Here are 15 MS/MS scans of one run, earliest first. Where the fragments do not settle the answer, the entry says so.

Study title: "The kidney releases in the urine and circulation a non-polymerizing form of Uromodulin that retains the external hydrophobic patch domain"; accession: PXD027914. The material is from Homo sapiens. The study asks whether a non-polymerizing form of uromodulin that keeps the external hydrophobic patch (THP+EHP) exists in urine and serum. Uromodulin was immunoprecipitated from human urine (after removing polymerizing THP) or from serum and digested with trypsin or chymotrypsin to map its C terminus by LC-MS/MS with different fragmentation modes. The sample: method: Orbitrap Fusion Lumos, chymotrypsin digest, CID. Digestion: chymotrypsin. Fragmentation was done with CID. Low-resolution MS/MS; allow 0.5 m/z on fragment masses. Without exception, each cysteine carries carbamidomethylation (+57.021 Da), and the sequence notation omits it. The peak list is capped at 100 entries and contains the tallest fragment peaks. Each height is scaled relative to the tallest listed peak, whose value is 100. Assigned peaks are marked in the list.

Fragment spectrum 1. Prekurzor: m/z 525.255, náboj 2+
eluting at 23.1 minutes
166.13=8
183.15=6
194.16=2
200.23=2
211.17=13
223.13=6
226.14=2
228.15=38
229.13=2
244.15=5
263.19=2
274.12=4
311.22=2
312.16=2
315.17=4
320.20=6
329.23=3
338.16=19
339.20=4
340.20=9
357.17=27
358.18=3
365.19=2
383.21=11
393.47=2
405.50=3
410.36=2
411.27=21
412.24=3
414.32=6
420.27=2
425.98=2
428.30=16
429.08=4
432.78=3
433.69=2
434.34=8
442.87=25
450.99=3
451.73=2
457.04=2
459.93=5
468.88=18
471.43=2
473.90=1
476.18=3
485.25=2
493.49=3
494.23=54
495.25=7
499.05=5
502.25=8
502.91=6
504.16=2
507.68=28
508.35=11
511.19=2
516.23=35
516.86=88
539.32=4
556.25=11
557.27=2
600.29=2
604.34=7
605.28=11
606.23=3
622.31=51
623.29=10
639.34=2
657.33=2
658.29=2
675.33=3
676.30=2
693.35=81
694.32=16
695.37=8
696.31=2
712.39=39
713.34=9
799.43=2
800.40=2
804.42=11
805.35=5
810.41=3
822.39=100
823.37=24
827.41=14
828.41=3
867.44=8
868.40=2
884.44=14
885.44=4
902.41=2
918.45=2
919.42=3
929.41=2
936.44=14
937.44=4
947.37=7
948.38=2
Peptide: none found

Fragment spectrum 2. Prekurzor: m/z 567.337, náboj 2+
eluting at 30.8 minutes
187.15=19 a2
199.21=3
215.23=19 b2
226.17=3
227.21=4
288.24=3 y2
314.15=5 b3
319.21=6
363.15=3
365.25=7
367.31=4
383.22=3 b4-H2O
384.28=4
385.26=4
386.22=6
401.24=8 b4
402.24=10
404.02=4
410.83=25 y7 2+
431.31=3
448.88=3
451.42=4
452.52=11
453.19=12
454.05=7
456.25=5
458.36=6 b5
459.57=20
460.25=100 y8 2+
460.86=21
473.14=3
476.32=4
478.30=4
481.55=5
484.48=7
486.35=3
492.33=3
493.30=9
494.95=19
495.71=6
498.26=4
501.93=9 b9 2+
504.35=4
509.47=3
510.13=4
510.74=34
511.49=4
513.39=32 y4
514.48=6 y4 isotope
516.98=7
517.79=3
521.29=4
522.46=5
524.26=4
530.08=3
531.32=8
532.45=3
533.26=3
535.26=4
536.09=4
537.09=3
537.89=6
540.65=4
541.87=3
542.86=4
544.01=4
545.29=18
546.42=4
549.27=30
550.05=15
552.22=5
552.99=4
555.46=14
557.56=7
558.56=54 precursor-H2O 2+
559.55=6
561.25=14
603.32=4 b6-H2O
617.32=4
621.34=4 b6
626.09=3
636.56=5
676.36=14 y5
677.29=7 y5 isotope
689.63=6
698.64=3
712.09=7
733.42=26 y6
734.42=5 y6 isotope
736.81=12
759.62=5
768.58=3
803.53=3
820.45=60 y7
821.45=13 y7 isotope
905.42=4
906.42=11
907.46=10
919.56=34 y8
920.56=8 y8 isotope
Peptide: TLVSGYPKRL
Confidence: high

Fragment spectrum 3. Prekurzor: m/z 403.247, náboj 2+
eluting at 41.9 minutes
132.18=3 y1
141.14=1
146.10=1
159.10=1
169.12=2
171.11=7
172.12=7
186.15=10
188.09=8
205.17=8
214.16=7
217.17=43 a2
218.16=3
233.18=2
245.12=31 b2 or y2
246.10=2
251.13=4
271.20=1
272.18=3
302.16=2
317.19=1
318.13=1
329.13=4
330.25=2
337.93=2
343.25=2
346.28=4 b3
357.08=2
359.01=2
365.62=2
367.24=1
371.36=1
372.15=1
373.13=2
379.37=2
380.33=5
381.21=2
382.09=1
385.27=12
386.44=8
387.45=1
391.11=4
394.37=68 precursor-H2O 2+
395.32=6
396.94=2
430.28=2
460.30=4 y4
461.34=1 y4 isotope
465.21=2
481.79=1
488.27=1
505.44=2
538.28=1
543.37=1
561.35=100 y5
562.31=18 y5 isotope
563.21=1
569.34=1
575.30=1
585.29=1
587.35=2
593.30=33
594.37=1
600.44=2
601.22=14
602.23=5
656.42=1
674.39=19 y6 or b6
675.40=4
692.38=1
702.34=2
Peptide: MITSKIL
Confidence: medium

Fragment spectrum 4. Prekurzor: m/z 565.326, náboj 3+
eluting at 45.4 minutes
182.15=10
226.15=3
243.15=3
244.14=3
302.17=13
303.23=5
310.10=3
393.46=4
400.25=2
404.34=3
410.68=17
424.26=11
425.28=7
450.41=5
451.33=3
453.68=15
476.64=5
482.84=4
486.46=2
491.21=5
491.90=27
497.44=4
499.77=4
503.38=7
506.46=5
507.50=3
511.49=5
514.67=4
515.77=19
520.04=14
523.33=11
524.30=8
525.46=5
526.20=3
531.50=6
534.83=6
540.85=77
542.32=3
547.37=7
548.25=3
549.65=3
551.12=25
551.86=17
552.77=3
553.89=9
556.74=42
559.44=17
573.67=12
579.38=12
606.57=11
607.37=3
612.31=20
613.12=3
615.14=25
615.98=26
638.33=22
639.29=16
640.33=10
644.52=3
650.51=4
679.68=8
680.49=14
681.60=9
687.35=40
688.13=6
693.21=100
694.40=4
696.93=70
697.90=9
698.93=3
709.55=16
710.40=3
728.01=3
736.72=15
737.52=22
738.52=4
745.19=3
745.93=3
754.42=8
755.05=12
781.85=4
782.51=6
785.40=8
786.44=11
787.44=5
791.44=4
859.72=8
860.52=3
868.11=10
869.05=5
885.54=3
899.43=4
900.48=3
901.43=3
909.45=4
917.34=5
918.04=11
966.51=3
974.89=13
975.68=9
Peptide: no reliable match

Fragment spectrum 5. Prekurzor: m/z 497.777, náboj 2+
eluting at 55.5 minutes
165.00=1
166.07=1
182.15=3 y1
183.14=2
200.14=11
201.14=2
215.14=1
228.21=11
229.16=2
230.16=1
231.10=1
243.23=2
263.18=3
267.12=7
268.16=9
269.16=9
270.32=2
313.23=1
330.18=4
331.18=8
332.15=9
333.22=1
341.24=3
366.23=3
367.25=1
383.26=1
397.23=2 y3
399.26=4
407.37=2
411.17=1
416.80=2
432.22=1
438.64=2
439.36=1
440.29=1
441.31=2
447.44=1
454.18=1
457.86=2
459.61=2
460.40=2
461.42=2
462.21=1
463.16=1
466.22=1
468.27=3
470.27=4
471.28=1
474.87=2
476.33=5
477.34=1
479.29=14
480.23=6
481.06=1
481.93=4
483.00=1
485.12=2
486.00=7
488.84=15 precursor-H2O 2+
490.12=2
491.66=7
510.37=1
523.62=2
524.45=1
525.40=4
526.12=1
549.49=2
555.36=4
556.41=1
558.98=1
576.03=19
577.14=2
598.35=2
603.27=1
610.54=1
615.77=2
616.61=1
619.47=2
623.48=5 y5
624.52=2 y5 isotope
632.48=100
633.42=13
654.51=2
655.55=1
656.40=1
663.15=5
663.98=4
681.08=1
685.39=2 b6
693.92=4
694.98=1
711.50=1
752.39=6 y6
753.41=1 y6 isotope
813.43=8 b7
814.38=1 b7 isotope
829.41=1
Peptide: LEELLSKY
Confidence: fairly high

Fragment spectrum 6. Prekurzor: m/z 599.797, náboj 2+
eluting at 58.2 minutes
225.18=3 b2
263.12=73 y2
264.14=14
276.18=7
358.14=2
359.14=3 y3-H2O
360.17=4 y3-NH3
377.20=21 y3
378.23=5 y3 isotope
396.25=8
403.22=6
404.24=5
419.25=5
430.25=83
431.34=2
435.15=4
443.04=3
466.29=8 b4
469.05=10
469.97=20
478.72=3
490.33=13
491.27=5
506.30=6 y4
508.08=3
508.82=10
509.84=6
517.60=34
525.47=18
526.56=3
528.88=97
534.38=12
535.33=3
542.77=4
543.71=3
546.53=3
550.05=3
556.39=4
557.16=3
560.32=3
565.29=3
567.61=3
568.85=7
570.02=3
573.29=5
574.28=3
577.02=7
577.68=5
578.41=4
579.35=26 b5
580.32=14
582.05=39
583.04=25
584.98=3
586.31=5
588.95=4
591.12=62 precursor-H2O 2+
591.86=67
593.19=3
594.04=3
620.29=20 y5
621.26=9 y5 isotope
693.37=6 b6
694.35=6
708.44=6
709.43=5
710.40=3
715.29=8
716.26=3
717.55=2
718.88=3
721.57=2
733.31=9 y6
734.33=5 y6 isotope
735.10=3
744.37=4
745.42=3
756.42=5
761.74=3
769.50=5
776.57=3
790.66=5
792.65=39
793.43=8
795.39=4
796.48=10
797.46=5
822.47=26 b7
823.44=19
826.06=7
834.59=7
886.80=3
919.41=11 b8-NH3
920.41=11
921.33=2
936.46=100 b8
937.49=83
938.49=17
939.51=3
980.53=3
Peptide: SHLQINENPF
Confidence: high

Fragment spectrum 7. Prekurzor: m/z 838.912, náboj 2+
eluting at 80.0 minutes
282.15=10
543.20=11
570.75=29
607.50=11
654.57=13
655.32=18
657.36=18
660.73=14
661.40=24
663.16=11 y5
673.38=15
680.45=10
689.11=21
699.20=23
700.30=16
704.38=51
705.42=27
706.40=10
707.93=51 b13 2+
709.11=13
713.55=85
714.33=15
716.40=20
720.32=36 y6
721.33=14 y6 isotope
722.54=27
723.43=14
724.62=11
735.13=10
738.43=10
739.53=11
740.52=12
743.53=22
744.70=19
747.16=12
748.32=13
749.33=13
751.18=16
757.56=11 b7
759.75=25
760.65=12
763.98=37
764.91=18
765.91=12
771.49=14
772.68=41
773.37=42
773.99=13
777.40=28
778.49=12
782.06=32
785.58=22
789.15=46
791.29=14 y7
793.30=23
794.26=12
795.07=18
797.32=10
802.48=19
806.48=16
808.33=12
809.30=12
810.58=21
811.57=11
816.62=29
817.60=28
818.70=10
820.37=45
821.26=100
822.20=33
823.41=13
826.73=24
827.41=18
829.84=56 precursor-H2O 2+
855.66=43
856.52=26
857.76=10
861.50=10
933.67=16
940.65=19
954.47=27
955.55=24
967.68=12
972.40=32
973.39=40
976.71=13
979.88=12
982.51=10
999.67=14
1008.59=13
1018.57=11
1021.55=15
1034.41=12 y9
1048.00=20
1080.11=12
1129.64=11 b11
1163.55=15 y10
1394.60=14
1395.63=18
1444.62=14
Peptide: TSLVIENEAGDERML
Confidence: fairly high

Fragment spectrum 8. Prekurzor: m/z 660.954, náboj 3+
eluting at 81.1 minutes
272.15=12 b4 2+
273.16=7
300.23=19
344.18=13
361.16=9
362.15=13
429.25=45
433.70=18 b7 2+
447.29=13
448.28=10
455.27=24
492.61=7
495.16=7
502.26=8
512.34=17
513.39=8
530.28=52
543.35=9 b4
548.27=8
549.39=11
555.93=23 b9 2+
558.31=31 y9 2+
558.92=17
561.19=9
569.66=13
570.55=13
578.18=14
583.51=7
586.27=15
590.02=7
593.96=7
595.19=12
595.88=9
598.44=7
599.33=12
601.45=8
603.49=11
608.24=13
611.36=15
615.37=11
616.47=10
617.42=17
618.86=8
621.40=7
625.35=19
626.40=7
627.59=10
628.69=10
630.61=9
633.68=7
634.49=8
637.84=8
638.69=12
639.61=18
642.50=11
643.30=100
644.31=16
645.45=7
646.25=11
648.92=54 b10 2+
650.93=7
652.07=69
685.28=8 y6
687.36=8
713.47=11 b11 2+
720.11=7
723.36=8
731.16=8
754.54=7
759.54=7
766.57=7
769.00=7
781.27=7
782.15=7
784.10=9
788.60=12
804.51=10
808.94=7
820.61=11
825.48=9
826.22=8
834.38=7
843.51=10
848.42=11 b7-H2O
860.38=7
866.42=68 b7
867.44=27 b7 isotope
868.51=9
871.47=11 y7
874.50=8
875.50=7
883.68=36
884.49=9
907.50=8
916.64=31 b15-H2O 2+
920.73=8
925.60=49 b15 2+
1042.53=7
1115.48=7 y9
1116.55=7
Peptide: EHEM[+15.9949]PPEPFWEAHDTL
Confidence: medium

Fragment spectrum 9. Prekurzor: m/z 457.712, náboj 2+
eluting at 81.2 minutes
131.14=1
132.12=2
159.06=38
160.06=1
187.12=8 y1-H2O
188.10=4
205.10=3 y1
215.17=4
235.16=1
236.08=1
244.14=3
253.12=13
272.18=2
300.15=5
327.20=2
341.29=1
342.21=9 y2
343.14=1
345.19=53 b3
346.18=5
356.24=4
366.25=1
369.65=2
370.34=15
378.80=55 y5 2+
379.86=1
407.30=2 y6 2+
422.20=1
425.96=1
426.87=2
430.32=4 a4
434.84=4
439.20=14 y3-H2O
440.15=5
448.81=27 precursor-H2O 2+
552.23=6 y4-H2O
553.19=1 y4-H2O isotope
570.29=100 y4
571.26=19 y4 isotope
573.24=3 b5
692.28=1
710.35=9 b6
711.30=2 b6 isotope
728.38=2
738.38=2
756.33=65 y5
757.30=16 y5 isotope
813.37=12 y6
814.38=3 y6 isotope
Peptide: TGWLDHW
Confidence: fairly high

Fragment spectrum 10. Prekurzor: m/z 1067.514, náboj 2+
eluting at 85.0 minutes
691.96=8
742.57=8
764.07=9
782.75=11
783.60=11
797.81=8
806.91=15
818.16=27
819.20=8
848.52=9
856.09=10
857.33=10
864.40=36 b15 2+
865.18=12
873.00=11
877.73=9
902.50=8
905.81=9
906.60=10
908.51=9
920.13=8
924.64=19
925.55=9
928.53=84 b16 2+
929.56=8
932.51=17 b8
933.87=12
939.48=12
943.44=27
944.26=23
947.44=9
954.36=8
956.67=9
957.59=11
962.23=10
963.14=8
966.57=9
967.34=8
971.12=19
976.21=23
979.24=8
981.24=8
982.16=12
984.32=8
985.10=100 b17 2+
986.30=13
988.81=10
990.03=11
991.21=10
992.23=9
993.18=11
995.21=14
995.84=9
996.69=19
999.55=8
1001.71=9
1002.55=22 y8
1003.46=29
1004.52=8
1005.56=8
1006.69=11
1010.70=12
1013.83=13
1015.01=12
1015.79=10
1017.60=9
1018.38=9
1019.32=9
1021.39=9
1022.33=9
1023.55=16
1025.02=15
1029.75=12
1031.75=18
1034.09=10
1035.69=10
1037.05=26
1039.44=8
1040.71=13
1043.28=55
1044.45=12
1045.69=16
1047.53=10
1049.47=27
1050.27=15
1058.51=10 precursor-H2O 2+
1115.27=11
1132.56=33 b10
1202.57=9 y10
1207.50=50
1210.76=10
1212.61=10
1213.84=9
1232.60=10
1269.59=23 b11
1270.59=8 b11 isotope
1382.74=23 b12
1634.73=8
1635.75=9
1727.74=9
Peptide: SGFEQRVQEAHLTEDQIF
Confidence: high

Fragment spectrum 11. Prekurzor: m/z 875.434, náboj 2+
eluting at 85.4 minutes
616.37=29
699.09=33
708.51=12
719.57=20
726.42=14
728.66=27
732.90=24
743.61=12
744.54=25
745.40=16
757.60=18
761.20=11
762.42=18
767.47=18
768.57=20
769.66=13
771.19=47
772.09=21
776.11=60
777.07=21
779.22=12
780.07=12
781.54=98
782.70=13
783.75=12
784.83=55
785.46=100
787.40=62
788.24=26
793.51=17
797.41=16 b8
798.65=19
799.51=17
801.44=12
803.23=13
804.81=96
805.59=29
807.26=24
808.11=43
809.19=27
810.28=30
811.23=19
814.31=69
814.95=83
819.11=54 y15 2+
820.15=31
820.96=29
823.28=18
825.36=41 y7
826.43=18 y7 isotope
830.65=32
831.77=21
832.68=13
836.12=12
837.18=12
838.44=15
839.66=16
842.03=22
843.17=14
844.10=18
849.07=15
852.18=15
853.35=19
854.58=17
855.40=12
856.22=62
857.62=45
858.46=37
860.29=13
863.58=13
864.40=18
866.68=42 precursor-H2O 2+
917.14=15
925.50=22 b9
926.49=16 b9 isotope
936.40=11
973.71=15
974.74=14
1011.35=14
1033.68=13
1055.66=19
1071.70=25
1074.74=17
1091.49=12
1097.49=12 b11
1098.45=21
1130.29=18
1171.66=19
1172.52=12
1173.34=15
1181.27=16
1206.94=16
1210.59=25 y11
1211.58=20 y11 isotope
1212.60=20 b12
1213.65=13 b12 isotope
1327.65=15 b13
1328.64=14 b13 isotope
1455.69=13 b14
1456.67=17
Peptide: IPESLGSLQGDDDKIY
Confidence: fairly high

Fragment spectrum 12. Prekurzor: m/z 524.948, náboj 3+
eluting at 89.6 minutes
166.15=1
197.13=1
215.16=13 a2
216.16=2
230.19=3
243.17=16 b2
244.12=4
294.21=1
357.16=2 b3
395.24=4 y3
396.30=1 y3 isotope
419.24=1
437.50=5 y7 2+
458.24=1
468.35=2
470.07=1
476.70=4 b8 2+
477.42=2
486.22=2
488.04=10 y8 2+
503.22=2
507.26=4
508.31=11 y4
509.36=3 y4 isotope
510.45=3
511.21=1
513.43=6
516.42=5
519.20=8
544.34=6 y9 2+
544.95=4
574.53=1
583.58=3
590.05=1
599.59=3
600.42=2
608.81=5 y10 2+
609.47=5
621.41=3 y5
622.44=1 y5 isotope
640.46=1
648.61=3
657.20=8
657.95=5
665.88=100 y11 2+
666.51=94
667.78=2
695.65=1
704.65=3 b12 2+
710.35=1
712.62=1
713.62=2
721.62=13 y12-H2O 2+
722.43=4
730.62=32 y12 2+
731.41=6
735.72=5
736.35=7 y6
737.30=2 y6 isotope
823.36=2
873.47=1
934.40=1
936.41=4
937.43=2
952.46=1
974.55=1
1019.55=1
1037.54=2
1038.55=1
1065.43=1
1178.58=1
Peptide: LENELTHDIITKF
Confidence: fairly high

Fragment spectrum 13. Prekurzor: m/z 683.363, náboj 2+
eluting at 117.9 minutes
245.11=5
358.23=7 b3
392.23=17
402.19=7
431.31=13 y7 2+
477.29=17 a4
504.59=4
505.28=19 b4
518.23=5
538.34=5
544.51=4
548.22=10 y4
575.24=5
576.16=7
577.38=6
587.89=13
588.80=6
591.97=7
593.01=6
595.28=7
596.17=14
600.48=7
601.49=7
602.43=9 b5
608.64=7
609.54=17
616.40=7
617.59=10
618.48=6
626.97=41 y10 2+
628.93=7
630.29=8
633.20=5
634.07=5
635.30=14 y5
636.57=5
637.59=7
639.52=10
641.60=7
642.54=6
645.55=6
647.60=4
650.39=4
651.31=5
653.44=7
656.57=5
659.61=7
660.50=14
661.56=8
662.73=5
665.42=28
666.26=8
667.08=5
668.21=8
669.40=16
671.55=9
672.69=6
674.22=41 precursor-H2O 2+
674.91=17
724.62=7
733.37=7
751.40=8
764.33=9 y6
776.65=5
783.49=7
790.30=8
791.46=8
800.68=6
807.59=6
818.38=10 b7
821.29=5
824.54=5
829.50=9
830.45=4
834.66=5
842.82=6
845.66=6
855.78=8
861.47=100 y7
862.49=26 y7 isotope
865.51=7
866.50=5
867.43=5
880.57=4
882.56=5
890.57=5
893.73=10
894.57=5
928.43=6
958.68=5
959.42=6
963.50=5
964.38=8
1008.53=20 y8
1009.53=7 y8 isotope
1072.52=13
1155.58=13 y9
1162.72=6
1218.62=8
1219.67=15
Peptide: LPFFPESPRYL
Confidence: high

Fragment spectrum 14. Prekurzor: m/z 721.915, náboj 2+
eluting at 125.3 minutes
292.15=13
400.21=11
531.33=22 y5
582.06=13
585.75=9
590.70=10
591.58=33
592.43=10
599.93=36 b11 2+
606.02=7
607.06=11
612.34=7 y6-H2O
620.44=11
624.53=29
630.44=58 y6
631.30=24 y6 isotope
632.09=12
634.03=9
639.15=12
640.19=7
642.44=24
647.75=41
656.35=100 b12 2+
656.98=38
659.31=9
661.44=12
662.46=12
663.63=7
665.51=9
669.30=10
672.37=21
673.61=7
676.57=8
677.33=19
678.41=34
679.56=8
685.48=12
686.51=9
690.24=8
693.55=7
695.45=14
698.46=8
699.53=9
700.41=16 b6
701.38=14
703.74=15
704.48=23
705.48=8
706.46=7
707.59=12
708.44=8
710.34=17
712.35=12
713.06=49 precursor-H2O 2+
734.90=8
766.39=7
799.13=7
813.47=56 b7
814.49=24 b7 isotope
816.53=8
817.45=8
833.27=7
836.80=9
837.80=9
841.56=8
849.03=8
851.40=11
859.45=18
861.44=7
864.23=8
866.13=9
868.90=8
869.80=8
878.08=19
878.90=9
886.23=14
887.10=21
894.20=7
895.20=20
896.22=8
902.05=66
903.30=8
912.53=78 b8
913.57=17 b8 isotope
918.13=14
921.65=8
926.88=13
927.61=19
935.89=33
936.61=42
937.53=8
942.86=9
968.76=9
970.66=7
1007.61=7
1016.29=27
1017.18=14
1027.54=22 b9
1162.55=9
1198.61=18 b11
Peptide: TSLERLIVDGNLL
Confidence: fairly high

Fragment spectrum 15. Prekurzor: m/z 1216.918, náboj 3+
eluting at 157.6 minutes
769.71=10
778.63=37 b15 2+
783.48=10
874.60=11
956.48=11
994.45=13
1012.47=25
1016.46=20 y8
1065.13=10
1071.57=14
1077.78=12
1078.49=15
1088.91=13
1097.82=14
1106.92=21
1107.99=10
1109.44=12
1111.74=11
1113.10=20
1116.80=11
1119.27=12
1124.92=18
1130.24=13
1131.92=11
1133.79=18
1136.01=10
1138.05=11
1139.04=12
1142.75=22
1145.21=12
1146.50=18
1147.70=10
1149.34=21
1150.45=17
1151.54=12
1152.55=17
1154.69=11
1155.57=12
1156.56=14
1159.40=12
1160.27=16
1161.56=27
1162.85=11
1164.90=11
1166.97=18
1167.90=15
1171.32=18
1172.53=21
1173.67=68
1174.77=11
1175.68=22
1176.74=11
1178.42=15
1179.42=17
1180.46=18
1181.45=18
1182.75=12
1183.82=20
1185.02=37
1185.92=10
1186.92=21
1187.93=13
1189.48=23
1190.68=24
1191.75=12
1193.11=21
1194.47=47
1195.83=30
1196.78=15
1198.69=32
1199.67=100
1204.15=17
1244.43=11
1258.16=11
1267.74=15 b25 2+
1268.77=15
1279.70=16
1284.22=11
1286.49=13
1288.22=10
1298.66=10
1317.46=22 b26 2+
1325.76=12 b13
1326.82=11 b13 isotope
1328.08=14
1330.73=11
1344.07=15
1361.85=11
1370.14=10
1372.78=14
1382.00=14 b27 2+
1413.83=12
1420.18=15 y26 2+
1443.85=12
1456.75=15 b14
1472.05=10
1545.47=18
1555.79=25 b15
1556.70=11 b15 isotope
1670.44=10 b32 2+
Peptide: GISLNPEVKSNDAMVPIAGIQNGLDVEFDDAEQY
Confidence: fairly high